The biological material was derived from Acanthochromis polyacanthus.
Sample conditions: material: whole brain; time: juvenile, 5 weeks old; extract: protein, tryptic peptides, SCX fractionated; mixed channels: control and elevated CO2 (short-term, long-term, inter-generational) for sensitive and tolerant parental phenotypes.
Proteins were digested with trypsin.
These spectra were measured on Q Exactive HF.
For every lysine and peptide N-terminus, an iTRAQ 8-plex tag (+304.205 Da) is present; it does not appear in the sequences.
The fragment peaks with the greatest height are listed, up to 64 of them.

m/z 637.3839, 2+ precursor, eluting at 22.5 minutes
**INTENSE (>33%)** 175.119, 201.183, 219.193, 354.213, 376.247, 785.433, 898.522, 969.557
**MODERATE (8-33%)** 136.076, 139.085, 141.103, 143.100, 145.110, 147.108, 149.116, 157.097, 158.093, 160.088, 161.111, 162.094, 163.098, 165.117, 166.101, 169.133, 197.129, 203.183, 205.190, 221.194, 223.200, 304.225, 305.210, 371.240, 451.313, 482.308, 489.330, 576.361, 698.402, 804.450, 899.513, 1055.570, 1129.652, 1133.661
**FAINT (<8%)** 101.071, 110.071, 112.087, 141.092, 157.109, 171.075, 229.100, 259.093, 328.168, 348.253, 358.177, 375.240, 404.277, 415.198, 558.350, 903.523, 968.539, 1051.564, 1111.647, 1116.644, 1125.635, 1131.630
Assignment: AISPMVPVR
Confidence in the match: 99%
Elemental formula: C50[13C]7H100N15[15N]O14S | Calculated monoisotopic mass: 1272.7531 Da | Precursor mass error: +0.1 ppm | Matched intensity: 38% | Backbone bonds with an ion: 6 of 8 | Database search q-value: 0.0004 | Measured neutral mass: 1272.753 Da
Assignments:
b1: 376.247
y1: 175.119
y7: 785.433
y3-17: 354.213
y8: 898.522
y3: 371.240
intact tag: 305.210
y6: 698.402
b2: 489.330
b3: 576.361
b5: 804.450
y1-17: 158.093
a1: 348.253
b6: 903.523
imm. R-17: 112.087
PMV internal: 328.168
b3-18: 558.350
y1-18: 157.109
SPMV internal: 415.198